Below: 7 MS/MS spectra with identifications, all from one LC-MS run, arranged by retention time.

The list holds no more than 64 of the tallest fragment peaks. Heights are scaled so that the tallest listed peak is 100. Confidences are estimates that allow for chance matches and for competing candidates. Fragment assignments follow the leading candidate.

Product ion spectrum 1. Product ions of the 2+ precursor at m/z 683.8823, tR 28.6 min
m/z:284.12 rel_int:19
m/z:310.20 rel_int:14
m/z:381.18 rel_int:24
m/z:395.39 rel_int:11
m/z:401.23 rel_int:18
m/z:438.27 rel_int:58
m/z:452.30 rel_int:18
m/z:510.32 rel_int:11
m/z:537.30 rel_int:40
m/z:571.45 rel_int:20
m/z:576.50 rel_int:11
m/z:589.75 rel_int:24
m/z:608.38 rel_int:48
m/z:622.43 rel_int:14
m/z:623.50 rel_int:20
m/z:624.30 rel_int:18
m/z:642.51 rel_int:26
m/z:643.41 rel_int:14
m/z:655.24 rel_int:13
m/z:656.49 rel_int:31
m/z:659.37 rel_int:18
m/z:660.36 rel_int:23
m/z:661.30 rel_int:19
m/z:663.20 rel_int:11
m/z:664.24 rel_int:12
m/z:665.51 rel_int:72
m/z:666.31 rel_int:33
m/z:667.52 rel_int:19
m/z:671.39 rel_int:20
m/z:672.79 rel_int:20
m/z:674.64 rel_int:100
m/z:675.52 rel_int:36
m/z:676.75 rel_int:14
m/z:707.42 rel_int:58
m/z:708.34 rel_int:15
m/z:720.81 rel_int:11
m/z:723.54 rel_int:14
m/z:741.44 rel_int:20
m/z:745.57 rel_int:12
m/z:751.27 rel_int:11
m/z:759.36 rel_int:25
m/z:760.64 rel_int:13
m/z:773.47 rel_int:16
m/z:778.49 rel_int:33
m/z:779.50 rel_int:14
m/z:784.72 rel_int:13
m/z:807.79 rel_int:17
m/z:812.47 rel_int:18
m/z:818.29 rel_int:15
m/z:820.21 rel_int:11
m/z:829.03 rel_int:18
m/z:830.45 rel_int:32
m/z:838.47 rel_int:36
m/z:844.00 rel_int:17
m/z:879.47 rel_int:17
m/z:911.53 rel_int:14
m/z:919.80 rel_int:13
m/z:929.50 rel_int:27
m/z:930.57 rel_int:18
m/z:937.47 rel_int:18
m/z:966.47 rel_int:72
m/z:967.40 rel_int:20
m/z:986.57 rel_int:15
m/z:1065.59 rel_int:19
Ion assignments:
- y2 +YK, 310.20
- y3 +A, 381.18
- y4 +G, 438.27
- y5 +V, 537.30
- y6 +A, 608.38
- y7 +V, 707.42
- y8 +A, 778.49
- y9 +T, 879.47
- y10 +S, 966.47
- y11 +V, 1065.59
- b4, 401.23
- b7 +STA, 660.36
- b8 +V, 759.36
- b9 +A, 830.45
- b10 +V, 929.50
- b11 +G, 986.57
- b3-H2O, 284.12
- b8-H2O, 741.44
- b9-H2O, 812.47
- b10-H2O, 911.53
- prec-H2O(2+), 674.64
- y7 isotope, 708.34
- y8 isotope, 779.50
- b10 isotope, 930.57
- y10 isotope, 967.40
Peptide call: STLVSTAVAVGAYK
Confidence: almost certain
Theoretical neutral mass: 1365.7504 Da
Error: -0.2 ppm
From protein: Xanthine dehydrogenase/oxidase (LOC100054688, A0A9L0RKU6)
Residues: 841-854
Taxon: Equus caballus

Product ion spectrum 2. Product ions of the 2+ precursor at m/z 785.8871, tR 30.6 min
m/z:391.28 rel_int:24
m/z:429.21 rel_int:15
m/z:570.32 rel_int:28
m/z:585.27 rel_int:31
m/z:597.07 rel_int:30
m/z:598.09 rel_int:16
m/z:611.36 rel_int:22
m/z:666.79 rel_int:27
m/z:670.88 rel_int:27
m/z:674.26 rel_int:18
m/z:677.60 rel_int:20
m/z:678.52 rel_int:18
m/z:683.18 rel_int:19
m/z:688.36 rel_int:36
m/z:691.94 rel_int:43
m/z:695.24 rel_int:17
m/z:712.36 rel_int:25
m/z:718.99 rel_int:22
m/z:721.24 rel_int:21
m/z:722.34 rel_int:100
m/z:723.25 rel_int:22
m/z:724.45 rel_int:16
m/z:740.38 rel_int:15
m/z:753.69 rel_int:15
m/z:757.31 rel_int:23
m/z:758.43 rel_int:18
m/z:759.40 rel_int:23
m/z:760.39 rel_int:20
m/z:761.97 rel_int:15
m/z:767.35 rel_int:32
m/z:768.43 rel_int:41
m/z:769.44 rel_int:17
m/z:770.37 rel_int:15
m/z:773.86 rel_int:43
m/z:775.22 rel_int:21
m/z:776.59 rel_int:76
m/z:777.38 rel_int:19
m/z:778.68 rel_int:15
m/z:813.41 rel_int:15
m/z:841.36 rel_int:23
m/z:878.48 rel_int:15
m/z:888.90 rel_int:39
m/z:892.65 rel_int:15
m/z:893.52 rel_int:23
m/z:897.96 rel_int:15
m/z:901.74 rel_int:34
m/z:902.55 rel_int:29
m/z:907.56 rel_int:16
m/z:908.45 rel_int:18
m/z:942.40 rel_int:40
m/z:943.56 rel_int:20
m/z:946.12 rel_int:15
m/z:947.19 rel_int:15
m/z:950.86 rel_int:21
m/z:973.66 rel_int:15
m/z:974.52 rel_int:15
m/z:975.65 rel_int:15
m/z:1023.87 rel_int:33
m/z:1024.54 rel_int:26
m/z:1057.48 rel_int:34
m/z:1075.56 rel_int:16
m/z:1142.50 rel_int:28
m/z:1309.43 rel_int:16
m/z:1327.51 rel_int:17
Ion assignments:
- y3 +M(ox)PK, 391.28
- y6 +SFS, 712.36
- y7 +E, 841.36
- y8 +T, 942.40
- y10 +TV, 1142.50
- b4, 429.21
- b12, 1327.51
- y6-NH3, 695.24
- b6-H2O, 611.36
- b10-H2O, 1075.56
- prec-H2O(2+), 776.59
- y8 isotope, 943.56
Peptide call: SELVTVTESFSM(ox)PK
Confidence: almost certain
Theoretical neutral mass: 1569.7596 Da
Error: +0.0 ppm

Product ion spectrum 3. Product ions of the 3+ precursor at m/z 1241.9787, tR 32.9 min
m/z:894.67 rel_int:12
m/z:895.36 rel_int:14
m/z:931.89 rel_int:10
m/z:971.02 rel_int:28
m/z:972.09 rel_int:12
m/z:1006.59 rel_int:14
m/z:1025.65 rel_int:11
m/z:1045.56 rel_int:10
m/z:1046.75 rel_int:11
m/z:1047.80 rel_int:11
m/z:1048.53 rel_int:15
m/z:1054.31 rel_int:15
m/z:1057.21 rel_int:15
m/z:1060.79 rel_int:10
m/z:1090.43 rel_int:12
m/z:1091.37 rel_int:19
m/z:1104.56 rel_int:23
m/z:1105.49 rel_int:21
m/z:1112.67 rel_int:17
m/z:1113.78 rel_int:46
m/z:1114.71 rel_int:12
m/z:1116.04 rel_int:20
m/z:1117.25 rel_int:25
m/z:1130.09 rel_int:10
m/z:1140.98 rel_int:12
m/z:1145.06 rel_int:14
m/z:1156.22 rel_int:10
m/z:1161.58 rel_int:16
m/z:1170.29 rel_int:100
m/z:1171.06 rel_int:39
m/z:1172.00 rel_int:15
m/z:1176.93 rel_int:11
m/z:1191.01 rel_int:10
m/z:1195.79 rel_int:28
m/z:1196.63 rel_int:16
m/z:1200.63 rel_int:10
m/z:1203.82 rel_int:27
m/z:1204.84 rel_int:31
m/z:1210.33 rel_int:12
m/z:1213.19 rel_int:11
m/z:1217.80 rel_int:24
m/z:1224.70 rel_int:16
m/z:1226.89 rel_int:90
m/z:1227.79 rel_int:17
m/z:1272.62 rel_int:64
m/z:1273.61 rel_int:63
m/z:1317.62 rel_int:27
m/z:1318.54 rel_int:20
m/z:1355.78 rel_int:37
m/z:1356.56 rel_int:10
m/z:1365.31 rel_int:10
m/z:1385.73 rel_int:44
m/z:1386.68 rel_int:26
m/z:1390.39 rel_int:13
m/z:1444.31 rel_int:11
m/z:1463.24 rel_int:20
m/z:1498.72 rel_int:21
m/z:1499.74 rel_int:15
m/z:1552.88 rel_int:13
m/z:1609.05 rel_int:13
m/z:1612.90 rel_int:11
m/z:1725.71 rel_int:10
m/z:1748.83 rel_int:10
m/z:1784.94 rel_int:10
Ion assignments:
- y12, 1272.62
- y13 +L, 1385.73
- y14 +I, 1498.72
- y28(2+), 1444.31
- y31(2+) +ISE, 1609.05
- b12, 1317.62
- b19(2+), 971.02
- b20(2+) +A, 1006.59
- b21(2+) +T, 1057.21
- b22(2+) +L, 1113.78
- b23(2+) +I, 1170.29
- b24(2+) +L, 1226.89
- b24-H2O(2+), 1217.80
- y12 isotope, 1273.61
- b12 isotope, 1318.54
- y13 isotope, 1386.68
- y14 isotope, 1499.74
Peptide call: VISHAISEHVEDAGVHSGDATLILPTQTISQGAIEK
Confidence: highly likely
Theoretical neutral mass: 3722.9115 Da
Error: +0.7 ppm
From protein: Carbamoyl-phosphate synthase [ammonia], mitochondrial (CPS1, A0A5F5PLR6)
Residues: 1203-1238
Taxon: Equus caballus

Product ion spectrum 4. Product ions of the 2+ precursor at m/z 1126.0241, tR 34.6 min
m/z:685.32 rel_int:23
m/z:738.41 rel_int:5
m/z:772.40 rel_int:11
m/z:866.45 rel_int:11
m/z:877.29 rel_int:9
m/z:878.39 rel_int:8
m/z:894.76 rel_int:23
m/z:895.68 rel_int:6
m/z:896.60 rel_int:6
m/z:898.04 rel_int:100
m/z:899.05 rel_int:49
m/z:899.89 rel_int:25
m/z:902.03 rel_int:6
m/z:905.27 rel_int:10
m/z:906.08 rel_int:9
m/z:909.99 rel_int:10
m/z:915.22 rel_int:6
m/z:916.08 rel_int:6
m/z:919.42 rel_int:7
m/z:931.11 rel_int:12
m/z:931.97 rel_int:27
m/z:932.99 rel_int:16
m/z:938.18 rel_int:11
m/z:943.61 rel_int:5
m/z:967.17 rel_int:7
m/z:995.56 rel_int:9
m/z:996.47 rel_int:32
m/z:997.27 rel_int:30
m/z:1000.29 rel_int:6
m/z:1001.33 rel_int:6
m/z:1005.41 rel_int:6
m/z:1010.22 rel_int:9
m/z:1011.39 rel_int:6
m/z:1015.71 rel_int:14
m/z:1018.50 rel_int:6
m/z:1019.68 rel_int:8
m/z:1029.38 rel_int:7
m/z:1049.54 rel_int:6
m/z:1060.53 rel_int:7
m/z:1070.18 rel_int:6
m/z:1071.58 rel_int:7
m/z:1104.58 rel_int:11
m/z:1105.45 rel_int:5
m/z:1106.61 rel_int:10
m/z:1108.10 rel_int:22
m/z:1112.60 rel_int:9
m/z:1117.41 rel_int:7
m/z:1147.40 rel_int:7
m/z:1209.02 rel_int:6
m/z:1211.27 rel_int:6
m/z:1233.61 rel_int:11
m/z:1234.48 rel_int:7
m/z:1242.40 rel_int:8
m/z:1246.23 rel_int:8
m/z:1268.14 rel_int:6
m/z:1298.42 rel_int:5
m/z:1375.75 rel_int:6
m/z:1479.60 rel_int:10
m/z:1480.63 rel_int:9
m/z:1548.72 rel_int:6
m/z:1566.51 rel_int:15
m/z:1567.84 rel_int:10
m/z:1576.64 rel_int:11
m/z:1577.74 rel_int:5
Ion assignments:
- y6, 685.32
- y7 +S, 772.40
- y8 +F, 919.42
- y9 +V, 1018.50
- y10 +E, 1147.40
- y14, 1576.64
- y16(2+) +HF, 931.11
- b8, 877.29
- b9 +Q, 1005.41
- b10 +V, 1104.58
- b11 +E, 1233.61
- b13 +VF, 1479.60
- b14 +S, 1566.51
- b17(2+) +PPN, 938.18
- b14-H2O, 1548.72
- b10 isotope, 1105.45
- b11 isotope, 1234.48
- b13 isotope, 1480.63
- y14 isotope, 1577.74
Peptide call: YGGLHFSDQVEVFSPPNSDR
Confidence: almost certain
Theoretical neutral mass: 2250.0342 Da
Error: -0.2 ppm
From protein: Collagen alpha-2(VI) chain (COL6A2, A0A9L0T114)
Residues: 92-111
Taxon: Equus caballus

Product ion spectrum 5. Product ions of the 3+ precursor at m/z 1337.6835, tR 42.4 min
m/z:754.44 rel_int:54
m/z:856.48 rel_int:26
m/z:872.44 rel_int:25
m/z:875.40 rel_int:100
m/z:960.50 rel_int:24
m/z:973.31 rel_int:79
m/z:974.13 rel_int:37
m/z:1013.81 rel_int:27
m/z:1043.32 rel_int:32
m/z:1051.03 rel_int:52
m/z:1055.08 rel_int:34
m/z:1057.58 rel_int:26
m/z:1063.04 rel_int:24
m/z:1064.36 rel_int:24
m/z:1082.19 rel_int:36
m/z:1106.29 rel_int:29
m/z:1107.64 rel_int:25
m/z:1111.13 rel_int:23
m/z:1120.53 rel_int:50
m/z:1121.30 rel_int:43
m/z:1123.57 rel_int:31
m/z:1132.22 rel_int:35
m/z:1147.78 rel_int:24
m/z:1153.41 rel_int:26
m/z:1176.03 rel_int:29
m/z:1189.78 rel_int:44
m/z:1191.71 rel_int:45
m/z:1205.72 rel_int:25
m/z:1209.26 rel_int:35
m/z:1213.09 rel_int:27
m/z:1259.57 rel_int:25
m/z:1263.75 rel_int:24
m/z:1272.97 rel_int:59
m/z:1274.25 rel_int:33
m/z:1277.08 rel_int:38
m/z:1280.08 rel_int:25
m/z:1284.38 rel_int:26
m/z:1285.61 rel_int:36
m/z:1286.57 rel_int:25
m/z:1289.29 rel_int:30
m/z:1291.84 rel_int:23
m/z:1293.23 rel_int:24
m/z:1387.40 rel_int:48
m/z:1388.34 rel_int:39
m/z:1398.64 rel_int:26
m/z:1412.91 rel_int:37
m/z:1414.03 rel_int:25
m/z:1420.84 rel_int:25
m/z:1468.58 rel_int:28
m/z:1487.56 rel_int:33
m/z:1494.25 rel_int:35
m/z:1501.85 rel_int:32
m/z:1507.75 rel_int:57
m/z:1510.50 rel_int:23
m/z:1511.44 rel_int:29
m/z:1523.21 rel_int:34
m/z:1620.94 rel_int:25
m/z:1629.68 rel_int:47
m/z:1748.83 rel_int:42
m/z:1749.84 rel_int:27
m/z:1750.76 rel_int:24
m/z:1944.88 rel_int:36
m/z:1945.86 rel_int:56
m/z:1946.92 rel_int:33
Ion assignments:
- y7, 754.44
- y12, 1263.75
- y14 +PF, 1507.75
- y17 +PGS, 1748.83
- y19 +PV, 1944.88
- y19(2+), 973.31
- y21(2+) +GV, 1051.03
- y28(2+), 1468.58
- b19(2+), 1082.19
- b20(2+) +V, 1132.22
- b22(2+) +PG, 1209.26
- b30(2+), 1629.68
- y17 isotope, 1749.84
Peptide call: FVPREEGPYEVEVTYDGVPVPGSPFPLEAVPPTKPSK
Confidence: highly likely
Theoretical neutral mass: 4010.0353 Da
Error: -1.7 ppm
From protein: Filamin A (FLNA, F7BH02)
Residues: 1033-1069
Taxon: Equus caballus

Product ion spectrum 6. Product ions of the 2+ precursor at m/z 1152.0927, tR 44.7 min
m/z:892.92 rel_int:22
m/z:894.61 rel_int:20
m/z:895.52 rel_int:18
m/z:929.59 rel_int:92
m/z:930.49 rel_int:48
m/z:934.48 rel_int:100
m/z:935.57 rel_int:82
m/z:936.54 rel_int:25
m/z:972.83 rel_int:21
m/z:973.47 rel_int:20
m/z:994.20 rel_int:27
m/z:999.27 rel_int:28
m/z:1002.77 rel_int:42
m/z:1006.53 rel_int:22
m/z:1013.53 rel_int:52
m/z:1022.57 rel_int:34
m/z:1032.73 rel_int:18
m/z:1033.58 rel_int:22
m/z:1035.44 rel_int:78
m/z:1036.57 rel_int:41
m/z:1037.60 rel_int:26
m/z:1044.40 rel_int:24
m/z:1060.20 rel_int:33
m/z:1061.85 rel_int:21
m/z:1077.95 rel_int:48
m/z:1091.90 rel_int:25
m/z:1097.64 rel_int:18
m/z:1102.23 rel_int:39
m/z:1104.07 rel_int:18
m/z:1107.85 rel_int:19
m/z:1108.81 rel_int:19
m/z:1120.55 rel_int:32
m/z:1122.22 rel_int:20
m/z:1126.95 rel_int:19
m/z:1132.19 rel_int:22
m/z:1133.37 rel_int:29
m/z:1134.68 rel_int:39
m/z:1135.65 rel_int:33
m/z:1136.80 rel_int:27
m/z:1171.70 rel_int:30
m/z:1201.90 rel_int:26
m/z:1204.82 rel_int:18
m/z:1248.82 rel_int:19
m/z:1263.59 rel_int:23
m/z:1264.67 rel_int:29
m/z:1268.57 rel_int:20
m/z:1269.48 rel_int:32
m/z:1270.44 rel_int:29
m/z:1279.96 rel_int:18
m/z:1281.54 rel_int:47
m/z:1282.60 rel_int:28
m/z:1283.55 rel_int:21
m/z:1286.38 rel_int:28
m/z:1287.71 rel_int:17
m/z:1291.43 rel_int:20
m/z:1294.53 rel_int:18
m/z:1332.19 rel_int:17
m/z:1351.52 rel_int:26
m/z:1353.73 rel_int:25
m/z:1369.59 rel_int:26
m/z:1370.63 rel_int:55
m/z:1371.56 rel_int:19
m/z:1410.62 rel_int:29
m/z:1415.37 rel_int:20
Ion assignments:
- y8, 934.48
- y9 +T, 1035.44
- y10 +V, 1134.68
- y11 +F, 1281.54
- y18(2+), 1060.20
- b8, 894.61
- b9 +Q, 1022.57
- b11 +FV, 1268.57
- b12 +T, 1369.59
- y9 isotope, 1036.57
- y10 isotope, 1135.65
- y11 isotope, 1282.60
Peptide call: ALQM(ox)SLAYQFVTPLTSM(ox)TIR
Confidence: highly likely
Theoretical neutral mass: 2302.1701 Da
Error: +0.3 ppm
From protein: Inter-alpha-trypsin inhibitor heavy chain H1 (ITIH1, A0A9L0S1S1)
Residues: 592-611
Taxon: Equus caballus

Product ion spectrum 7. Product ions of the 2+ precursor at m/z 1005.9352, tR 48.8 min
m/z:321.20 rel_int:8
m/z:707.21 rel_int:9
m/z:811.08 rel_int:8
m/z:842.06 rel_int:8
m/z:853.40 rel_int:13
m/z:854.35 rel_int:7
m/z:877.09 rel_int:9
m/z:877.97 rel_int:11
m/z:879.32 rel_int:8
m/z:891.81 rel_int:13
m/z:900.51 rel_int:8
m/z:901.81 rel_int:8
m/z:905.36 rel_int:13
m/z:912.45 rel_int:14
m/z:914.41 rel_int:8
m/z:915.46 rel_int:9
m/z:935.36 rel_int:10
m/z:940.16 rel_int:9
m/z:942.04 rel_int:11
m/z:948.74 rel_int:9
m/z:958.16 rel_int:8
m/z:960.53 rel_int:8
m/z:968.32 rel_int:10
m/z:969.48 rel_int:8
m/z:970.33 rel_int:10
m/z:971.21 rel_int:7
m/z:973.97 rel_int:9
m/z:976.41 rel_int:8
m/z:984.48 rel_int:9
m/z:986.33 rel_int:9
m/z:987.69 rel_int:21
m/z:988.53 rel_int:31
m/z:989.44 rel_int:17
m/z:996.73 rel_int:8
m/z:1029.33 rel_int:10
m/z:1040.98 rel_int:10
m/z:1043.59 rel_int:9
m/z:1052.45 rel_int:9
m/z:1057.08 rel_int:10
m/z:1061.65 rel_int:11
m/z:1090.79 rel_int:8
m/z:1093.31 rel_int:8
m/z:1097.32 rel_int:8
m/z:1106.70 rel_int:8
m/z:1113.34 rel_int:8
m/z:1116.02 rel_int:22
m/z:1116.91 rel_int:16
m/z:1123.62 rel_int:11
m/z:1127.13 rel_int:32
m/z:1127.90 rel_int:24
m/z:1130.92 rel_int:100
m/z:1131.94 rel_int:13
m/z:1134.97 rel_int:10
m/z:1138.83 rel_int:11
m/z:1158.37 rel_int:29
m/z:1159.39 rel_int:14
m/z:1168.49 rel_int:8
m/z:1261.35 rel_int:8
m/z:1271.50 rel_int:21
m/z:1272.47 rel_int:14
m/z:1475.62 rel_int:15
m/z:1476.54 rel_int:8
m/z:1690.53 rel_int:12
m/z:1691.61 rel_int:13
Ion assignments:
- y3 +SSK, 321.20
- y8, 914.41
- y9 +E, 1043.59
- y10 +D, 1158.37
- y11 +L, 1271.50
- y13 +GF, 1475.62
- y16(2+) +EYD, 942.04
- b8, 853.40
- b9 +D, 968.32
- b10 +E, 1097.32
- b15, 1690.53
- prec-H2O(2+), 996.73
- b8 isotope, 854.35
- b9 isotope, 969.48
- y10 isotope, 1159.39
- y11 isotope, 1272.47
- y13 isotope, 1476.54
- b15 isotope, 1691.61
Peptide call: GAEYDGFLDEFM(ox)EAVSSK
Confidence: highly likely
Theoretical neutral mass: 2009.8564 Da
Error: -0.3 ppm
From protein: Malic enzyme (ME1, A0A3Q2LP79)
Residues: 203-220
Taxon: Equus caballus

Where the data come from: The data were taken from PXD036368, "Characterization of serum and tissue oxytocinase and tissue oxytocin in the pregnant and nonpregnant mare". The sample was taken from Equus caballus. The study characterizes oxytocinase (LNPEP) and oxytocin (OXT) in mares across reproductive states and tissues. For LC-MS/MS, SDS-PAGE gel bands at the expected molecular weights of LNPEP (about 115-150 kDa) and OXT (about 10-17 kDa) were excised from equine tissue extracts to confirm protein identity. Protease used: trypsin. Acquisition was done on Orbitrap Fusion. Fragment masses are of low resolution, good to about 0.5 m/z.